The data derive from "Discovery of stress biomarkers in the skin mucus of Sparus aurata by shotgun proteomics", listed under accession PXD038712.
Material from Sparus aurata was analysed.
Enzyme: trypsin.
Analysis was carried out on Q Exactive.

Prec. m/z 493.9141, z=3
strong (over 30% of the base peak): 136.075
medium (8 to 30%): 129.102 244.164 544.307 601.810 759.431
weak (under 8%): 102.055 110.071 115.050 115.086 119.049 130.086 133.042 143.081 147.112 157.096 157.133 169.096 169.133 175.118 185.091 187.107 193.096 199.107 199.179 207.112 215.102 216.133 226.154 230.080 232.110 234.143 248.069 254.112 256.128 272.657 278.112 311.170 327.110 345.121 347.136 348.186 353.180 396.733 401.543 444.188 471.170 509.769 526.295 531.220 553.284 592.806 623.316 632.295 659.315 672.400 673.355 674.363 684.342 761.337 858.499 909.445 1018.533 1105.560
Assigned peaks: 147.112: y1 +K, 234.143: y2 +S, 348.186: y3 +N, 544.307: y5 +PV, 272.657: y5²⁺, 672.400: y6 +K, 759.431: y7 +S, 858.499: y8 +V, 1018.533: y9 +C(cam), 509.769: y9²⁺, 1105.560: y10 +S, 553.284: y10²⁺, 601.810: y11²⁺ +P, 401.543: y11³⁺, 115.050: b2 +GG, 278.112: b3 +Y, 129.102: y1-H2O, 130.086: y1-NH3, 216.133: y2-H2O, 526.295: y5-H2O, 592.806: y11-H2O²⁺, 444.188: b5-H2O, 157.096: int PS-CO, 169.096: int VS-H2O, 185.091: int PS, 187.107: int VS, 226.154: int KP, 248.069: int SC(cam), 311.170: int PVN, 327.110: int PSC(cam)-H2O, 345.121: int PSC(cam), 347.136: int SC(cam)V, 531.220: int PSC(cam)VS, 659.315: int PSC(cam)VSK, 133.042: imm(C(cam)), 136.075: imm(Y)
Proposed peptide: GGYPSC(cam)VSKPVNSK
Estimated probability: 99%
PTMs: carbamidomethylation on C6; Molecular formula: C63H102N18O21S; Calculated mass: 1478.7188 Da; Explained intensity: 80%; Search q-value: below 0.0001; Protein: Fc gamma binding protein (FCGBP, A0A671TVG4); Residues: 410-423; Taxon: Sparus aurata; Order taken from the database: P10-V11